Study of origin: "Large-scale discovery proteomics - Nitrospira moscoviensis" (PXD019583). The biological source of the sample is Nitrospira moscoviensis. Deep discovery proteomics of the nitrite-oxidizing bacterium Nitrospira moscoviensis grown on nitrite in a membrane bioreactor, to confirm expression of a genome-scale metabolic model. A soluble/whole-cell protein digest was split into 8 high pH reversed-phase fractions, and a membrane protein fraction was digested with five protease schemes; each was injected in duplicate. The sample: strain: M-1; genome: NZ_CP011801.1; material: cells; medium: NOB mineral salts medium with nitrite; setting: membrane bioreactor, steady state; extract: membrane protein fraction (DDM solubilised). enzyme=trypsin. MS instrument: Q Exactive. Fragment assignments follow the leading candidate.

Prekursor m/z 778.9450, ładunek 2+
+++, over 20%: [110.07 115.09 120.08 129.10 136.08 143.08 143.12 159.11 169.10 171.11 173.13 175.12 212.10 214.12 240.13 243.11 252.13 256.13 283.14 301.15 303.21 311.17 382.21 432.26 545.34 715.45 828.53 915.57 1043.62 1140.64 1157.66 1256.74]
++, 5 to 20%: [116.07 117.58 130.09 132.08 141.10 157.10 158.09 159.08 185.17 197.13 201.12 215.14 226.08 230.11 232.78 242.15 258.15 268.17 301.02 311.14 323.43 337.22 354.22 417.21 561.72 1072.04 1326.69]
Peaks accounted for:
1157.66: y_10
175.12: y_1
143.08: b_2
715.45: y_6
283.14: b_4-H2O
303.21: y_2
915.57: y_8
828.53: y_7
214.12: b_3
1043.62: y_9
301.15: b_4
115.09: a_2
545.34: y_4
240.13: int EK-H2O
212.10: int AAS-H2O
382.21: b_5-H2O
171.11: int LG
1256.74: y_11
432.26: y_3
243.11: int NQ
143.12: int LG-CO
1140.64: y_10-NH3
173.13: int SL-CO
258.15: int EK
230.11: int AAS
159.08: int AS
201.12: int SL
158.09: y_1-NH3
Top candidate: AAASVNQSLGLLEKR (0.99)
Molecular formula: C66H117N21O22
Calculated monoisotopic mass: 1555.8682 Da
Precursor error: +4.6 ppm
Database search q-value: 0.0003
From protein: Fumarate hydratase class II (fumC, A0A0K2GC26)
Protein positions: 69-83
Organism: Nitrospira moscoviensis